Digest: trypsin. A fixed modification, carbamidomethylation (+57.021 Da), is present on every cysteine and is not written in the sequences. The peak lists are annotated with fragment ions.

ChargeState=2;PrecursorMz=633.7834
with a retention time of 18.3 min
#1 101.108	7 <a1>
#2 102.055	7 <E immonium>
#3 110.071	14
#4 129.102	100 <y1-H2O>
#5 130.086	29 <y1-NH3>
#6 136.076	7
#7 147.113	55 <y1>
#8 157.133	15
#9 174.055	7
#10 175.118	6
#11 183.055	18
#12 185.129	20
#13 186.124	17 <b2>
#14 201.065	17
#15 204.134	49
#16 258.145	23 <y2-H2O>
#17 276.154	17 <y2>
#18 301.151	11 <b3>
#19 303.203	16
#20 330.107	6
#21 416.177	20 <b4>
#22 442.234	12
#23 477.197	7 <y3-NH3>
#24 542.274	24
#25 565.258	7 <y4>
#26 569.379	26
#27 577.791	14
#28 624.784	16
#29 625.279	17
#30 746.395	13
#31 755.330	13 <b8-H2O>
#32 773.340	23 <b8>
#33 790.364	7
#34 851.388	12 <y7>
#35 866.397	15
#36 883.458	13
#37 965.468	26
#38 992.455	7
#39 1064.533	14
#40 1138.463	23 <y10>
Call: KGDDANTAW[Dioxidation]EK, strong
Modifications: dioxidation on W9; Cleavages seen: 8 of 10; Neutral mass: 1265.552 Da